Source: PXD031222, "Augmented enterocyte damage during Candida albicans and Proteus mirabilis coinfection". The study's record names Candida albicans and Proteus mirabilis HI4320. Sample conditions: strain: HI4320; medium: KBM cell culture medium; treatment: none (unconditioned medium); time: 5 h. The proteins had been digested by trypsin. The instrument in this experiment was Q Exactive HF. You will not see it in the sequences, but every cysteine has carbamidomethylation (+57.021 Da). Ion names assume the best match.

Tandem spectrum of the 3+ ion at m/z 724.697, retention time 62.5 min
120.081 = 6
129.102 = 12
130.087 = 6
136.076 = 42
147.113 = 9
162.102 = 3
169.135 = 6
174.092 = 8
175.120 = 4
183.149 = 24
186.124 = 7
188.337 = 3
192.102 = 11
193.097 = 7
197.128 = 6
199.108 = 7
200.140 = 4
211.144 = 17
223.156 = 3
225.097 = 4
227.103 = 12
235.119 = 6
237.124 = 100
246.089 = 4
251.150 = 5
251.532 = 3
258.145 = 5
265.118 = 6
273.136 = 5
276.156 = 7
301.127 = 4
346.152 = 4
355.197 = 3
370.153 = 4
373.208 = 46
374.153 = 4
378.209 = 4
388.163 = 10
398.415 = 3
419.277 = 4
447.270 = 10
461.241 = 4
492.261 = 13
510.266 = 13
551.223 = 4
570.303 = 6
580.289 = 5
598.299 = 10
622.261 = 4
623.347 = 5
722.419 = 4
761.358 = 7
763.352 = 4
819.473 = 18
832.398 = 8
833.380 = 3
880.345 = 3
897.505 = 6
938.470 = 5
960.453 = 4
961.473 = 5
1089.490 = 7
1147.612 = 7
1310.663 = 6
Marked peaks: y1 = 147.11; y2 = 276.16; y3 = 373.21; y4 = 510.27; y5 = 623.35; y6 = 722.42; y7 = 819.47; y10 = 1147.61; y11 = 1310.66; b2 = 265.12; y1-H2O = 129.10; y1-NH3 = 130.09; y2-H2O = 258.15; y3-H2O = 355.20; y4-H2O = 492.26; a2 = 237.12; internal-PV-CO = 169.14; internal-PL-CO = 183.15; internal-PV = 197.13; internal-EP-CO = 199.11; internal-PL = 211.14; internal-IH-CO = 223.16; internal-SH = 225.10; internal-EP = 227.10; internal-HP = 235.12; internal-IH = 251.15; internal-HY-CO = 273.14; internal-HY = 301.13; internal-YSH-H2O = 370.15; internal-YSH = 388.16; internal-PVIH = 447.27; internal-PLYS = 461.24; internal-YSHY = 551.22; internal-PLYSH = 598.30; internal-PLYSHY = 761.36; imm Y = 136.08
Proposed sequence: TYPLYSHYAQEPVIHPEK
Probability correct: 99%
Mods: none | Calculated mass: 2171.0688 Da | Bonds covered: 10 of 17 | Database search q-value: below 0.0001 | From protein: Type VI secretion system baseplate subunit TssK (PMI0742, B4ET54) | Protein positions: 247-264 | Order not fixed by the main ion series: T1-Y2, P3-H7, A9-E11